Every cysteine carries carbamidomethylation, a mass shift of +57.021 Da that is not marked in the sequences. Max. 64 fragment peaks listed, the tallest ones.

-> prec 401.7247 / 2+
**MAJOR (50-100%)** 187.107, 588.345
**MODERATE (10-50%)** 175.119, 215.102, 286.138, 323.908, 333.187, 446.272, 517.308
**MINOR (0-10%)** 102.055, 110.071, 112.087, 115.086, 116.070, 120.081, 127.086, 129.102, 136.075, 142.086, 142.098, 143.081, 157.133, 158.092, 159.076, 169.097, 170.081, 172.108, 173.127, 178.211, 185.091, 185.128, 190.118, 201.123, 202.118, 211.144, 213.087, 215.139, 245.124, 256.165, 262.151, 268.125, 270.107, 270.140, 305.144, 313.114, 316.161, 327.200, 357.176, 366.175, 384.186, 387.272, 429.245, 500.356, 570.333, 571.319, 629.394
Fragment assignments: 112.087 imm. R-NH3 | 115.086 int AA-CO | 143.081 int AA | 157.133 int AL-CO | 158.092 y(1)-NH3+ | 159.076 int AS | 175.119 y(1)+ | 185.128 int AL | 187.107 a(2)+ | 215.102 b(2)+ | 245.124 y(2)-NH3+ | 256.165 int AAL | 262.151 y(2)+ | 268.125 b(3)-H2O+ | 286.138 b(3)+ | 316.161 y(3)-NH3+ | 327.200 int AALA | 333.187 y(3)+ | 357.176 b(4)+ | 429.245 y(4)-NH3+ | 446.272 y(4)+ | 517.308 y(5)+ | 570.333 y(6)-H2O+ | 571.319 y(6)-NH3+ | 588.345 y(6)+
Putative peptide: DVAALASR
Probability: 0.99
Mods: none | Calculated monoisotopic mass: 801.4345 Da | Precursor error: +0.5 ppm | Bond coverage: 6 of 7 | Precursor neutral mass: 801.435 Da | Order not fixed by the main ion series: D1-V2

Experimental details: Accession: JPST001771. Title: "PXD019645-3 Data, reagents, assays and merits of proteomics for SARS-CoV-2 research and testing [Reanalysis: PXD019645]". Proteins were cut into peptides with trypsin. The measurements were made on Orbitrap Fusion Lumos.